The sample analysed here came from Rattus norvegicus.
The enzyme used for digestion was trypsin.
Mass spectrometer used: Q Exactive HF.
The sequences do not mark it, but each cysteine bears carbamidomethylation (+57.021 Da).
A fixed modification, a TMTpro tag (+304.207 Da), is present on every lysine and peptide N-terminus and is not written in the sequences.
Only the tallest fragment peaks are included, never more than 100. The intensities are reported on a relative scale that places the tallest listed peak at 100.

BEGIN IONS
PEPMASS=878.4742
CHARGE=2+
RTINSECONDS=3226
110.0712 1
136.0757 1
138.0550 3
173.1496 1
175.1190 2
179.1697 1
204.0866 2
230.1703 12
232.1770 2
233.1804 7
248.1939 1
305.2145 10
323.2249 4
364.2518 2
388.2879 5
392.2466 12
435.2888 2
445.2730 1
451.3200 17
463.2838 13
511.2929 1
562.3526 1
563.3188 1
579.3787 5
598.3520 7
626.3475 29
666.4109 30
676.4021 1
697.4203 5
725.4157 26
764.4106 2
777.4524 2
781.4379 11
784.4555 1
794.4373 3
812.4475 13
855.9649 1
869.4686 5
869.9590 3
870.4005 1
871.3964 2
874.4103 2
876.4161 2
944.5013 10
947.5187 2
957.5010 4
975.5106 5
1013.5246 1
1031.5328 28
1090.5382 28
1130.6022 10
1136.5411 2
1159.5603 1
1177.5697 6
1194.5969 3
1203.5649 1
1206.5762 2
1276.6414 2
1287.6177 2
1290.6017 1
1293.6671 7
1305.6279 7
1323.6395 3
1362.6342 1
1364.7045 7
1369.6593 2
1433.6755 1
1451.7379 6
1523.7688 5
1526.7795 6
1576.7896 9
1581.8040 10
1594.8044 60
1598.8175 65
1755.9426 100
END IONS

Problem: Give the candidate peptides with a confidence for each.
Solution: SAYVSYDSQK
Confidence: 0.99

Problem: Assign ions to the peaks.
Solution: 451.32 (y1), 579.38 (y2), 666.41 (y3), 781.44 (y4), 944.50 (y5), 1031.53 (y6), 1130.60 (y7), 1293.67 (y8), 1364.70 (y9), 392.25 (b1), 463.28 (b2), 626.35 (b3), 725.42 (b4), 812.45 (b5), 975.51 (b6), 1090.54 (b7), 1177.57 (b8), 1305.63 (b9), 562.35 (y2-NH3), 764.41 (y4-NH3), 1013.52 (y6-H2O), 1276.64 (y8-NH3), 445.27 (b2-H2O), 794.44 (b5-H2O), 957.50 (b6-H2O), 1159.56 (b8-H2O), 1287.62 (b9-H2O), 364.25 (a1), 435.29 (a2), 598.35 (a3), 697.42 (a4), 784.46 (a5), 947.52 (a6), 869.47 (prec-H2O++), 869.96 (prec-NH3++), 1755.94 (prec), 136.08 (immonium Y), 305.21 (intact tag)

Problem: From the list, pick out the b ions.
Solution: b1, b2, b3, b4, b5, b6, b7, b8 and b9.

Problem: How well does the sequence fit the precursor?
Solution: Using the theoretical m/z of 878.4741, one obtains an error of +0.1 ppm.

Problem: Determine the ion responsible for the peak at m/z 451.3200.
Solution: At m/z 451.3200: y1, corresponding to the last residue (K), charge 1+.

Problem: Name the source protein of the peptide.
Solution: Transmembrane protein 106B (Tmem106b, Q6AYA5), residues 131 to 140.